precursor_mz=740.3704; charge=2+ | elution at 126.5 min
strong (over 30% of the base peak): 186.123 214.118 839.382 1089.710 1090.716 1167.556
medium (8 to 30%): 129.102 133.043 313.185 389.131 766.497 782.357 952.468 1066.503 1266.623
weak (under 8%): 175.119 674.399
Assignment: NVVTNIGGMYQQR
Conf.: very high
Mass error: -2.5 ppm; Explained intensity: 76%; Protein: Pyruvate dehydrogenase complex repressor (pdhR, Q88DT5); Residues: 183-195; Species: Pseudomonas putida; Neutral mass: 1478.726 Da; Stretches of unproven order: N1-V2, G8-Q12
Fragment annotation: 175.119: y1, 186.123: a2, 214.118: b2, 313.185: b3, 782.357: y6, 839.382: y7, 952.468: y8, 1066.503: y9, 1167.556: y10, 1266.623: y11

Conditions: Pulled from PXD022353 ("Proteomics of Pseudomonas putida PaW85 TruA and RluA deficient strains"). Material from Pseudomonas putida KT2440 was analysed. Recorded for this sample: strain: PaW85 (KT2440 isogenic); material: whole cells; genotype: wild type; medium: M9 glucose + casamino acids; time: mid-log phase. The peptides come from proteins digested with trypsin. Measurements were performed with LTQ Orbitrap XL as the instrument.